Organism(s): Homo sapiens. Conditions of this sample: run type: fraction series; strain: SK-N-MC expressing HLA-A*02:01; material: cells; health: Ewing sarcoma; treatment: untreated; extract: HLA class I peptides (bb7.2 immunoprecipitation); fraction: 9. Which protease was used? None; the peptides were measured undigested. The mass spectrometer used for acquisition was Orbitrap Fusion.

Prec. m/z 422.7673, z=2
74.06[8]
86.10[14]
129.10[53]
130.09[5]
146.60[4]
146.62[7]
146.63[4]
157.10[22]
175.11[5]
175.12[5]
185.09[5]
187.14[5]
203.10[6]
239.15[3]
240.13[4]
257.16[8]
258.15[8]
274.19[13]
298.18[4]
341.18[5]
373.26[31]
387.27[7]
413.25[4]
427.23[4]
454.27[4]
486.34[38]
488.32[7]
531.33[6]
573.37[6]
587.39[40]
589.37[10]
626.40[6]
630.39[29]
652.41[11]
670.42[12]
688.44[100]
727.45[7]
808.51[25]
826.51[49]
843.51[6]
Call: GVTTIVRV, 0.60 or GVTTLVRV, 0.35
Peaks accounted for, assuming the first: {"688.44": "y6+", "129.10": "a2+", "587.39": "y5+", "486.34": "y4+", "373.26": "y3+", "157.10": "b2+", "86.10": "imm L/I", "274.19": "y2+", "670.42": "y6-H2O+", "74.06": "imm T", "257.16": "y2-NH3+", "258.15": "b3+", "727.45": "b7+", "203.10": "int(TT)", "185.09": "int(TT-H2O)", "175.11": "int(TT-CO)", "341.18": "b4-H2O+", "454.27": "b5-H2O+", "240.13": "b3-H2O+"}